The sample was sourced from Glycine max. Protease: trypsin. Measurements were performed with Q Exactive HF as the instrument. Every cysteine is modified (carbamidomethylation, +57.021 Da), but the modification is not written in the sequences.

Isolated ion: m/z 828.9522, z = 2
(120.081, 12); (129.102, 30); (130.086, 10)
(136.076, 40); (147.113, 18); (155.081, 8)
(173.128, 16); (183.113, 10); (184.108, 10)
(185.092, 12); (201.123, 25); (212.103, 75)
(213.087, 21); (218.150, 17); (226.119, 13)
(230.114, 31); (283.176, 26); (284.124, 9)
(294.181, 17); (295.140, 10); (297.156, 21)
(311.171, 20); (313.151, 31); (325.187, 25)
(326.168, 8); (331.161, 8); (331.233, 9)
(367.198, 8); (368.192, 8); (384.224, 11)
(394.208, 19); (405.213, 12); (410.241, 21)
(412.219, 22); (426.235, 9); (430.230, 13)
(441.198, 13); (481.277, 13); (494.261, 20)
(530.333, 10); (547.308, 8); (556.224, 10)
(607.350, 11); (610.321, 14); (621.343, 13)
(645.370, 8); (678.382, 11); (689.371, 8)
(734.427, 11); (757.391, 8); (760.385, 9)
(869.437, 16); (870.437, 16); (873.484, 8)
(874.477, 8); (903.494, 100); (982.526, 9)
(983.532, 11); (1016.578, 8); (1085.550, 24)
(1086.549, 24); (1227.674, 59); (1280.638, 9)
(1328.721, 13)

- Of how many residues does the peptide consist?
  It has 16 residues.

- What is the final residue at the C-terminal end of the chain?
  Lysine, symbol K.

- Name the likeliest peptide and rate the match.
  AGTVTPNIPQAIAEFK (99%)

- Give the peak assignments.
  147.113 [y(1)] | 294.181 [y(2)] | 494.261 [y(4)] | 607.350 [y(5)] | 678.382 [y(6)] | 903.494 [y(8)] | 1016.578 [y(9)] | 1227.674 [y(11)] | 1328.721 [y(12)] | 230.114 [b(3)] | 430.230 [b(5)] | 129.102 [y(1)-H2O] | 130.086 [y(1)-NH3] | 405.213 [y(3)-H2O] | 212.103 [b(3)-H2O] | 311.171 [b(4)-H2O] | 412.219 [b(5)-H2O] | 173.128 [int(TV-CO)] | 183.113 [int(TV-H2O)] | 201.123 [int(TV)] | 226.119 [int(PQ)] | 295.140 [int(TPN-H2O)] | 297.156 [int(PQA)] | 313.151 [int(TPN)] | 325.187 [int(PNI)] | 384.224 [int(QAIA)] | 410.241 [int(IPQA)] | 426.235 [int(TPNI)] | 481.277 [int(PQAIA)] | 610.321 [int(PQAIAE)] | 120.081 [immonium F]

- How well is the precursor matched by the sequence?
  Referenced to the computed m/z of 828.9514, the error is +1.0 ppm.

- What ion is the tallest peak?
  It is y(8) at m/z 903.494: the last 8 residues (PQAIAEFK), charge 1+.

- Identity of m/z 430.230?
  m/z 430.230 is identified as b(5), representing the first 5 residues (AGTVT), charge 1+.